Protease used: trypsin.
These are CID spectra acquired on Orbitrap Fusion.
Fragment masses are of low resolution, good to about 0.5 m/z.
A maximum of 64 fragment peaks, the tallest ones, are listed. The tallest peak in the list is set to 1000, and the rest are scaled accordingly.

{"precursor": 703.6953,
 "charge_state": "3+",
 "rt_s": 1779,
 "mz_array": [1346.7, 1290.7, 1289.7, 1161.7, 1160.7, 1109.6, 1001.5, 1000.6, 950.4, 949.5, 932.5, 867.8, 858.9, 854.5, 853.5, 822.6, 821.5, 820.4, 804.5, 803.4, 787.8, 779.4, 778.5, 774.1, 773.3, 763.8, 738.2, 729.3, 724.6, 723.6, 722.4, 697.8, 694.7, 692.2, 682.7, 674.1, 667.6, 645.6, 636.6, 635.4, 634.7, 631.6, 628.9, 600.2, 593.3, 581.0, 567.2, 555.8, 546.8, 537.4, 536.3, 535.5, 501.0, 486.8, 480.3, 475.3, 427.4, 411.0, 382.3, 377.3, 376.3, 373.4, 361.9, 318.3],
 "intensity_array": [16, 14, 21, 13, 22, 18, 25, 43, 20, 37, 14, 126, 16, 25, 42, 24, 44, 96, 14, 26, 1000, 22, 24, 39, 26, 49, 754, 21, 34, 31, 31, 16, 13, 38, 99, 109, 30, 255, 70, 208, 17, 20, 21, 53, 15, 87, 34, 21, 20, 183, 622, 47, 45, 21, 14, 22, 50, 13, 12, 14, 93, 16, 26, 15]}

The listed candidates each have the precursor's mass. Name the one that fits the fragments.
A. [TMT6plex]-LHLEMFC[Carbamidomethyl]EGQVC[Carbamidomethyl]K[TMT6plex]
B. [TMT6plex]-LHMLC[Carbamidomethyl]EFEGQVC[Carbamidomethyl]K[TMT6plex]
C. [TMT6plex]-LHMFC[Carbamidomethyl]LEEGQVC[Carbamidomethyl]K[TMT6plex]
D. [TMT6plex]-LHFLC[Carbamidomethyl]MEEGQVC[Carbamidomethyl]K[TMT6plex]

Answer A: [TMT6plex]-LHLEMFC[Carbamidomethyl]EGQVC[Carbamidomethyl]K[TMT6plex]. b and y ions matched to peaks: 30 for A, 21 for B, 20 for C and 20 for D.

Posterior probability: 0.99
Assignments: 787.8 = b11++; 738.2 = b10++; 536.3 = y2; 645.6 = b8++; 635.4 = y3; 537.4 = y2 13C; 867.8 = b12++; 674.1 = b9++; 820.4 = y5; 376.3 = y1; 581.0 = b7++; 636.6 = y3 13C; 427.4 = b5++; 501.0 = b6++; 821.5 = y5 13C; 1000.6 = b6; 853.5 = b5; 949.5 = y6; 722.4 = b4; 361.9 = b4++; 1001.5 = b6 13C; 854.5 = b5 13C; 778.5 = b11-H2O++; 1160.7 = b7; 475.3 = y6++; 628.9 = y8++; 1289.7 = b8; 950.4 = y6 13C; 1109.6 = y7; 1346.7 = b9; 377.3 = y1 13C; 1290.7 = b8 13C; 1161.7 = b7 13C